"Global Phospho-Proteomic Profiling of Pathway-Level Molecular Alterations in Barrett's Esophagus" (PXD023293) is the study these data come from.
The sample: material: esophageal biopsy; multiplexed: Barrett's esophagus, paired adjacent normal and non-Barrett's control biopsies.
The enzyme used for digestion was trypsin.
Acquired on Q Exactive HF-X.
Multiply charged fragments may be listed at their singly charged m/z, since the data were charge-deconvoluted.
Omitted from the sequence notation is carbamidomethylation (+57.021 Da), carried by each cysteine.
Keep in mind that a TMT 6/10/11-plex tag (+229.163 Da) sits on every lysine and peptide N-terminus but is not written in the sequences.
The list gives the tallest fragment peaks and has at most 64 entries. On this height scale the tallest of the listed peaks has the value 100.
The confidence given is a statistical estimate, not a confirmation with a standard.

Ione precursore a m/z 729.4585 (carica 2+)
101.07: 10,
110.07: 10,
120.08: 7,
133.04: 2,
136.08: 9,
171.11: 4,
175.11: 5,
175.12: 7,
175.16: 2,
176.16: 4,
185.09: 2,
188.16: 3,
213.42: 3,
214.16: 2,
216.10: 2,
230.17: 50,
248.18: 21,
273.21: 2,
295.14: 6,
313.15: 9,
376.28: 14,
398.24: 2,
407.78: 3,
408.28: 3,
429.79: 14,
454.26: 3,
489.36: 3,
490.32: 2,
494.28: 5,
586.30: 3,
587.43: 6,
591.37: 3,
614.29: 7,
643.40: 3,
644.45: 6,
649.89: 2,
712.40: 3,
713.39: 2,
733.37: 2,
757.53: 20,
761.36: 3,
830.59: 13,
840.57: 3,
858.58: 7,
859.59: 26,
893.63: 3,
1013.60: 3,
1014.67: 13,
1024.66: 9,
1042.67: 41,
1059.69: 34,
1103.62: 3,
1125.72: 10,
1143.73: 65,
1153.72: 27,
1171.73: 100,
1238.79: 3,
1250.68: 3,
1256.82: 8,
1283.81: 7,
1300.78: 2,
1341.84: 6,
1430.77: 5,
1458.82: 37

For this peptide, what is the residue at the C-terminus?
Valine (V)

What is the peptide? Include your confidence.
KGLTPSQIGV (almost certain, 99%)

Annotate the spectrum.
175.11	y2
587.43	b1
644.45	b2
757.53	b3
858.58	b4
1042.67	b6
1283.81	b8
398.24	y4-H2O
840.57	b4-H2O
1024.66	b6-H2O
830.59	a4
1014.67	a6
101.07	Imm-Q
230.17	intact tag

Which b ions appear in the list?
b1, b2, b3, b4, b6 and b8.

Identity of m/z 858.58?
The ion b4 accounts for m/z 858.58: the first 4 residues (KGLT), charge 1+.

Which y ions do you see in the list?
y2.

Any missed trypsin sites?
1, after K1.